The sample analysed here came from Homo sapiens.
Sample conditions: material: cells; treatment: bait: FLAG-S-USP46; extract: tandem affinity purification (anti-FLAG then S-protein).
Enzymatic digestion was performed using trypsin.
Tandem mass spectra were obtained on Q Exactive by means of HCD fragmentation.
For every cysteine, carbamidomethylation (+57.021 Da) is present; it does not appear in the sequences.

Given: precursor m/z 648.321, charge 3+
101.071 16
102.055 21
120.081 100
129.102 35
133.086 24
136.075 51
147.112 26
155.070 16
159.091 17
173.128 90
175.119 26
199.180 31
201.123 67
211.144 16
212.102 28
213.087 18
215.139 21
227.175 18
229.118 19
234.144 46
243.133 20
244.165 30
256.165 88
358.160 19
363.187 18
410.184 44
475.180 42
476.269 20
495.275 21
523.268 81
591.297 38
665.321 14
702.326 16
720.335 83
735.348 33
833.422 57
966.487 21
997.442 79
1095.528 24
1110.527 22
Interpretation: (+27.99)-HLMLPDFDLLEDIESK
P(correct): 85%
Runners-up: nothing close
Modifications: formylation on the N-terminus | Molecular formula: C87H135N19O29S | Theoretical neutral mass: 1941.9394 Da | Bond coverage: 11 of 15 | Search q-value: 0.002 | Taxon: Homo sapiens
Fragment ions: [(102.055, "imm E"), (120.081, "imm F"), (129.102, "y1-H2O"), (147.112, "y1"), (199.180, "int(LL-CO)"), (201.123, "int(DL-CO)"), (211.144, "int(LP)"), (213.087, "int(PD)"), (215.139, "int(LE-CO)"), (227.175, "int(LL)"), (229.118, "int(DL)"), (234.144, "y2"), (243.133, "int(LE)"), (358.160, "int(LED)"), (363.187, "y3"), (410.184, "b3"), (475.180, "int(PDFD)"), (476.269, "y4"), (495.275, "a4"), (523.268, "b4"), (591.297, "y5"), (702.326, "y6-H2O"), (720.335, "y6"), (735.348, "b6"), (833.422, "y7"), (997.442, "b8"), (1110.527, "b9")]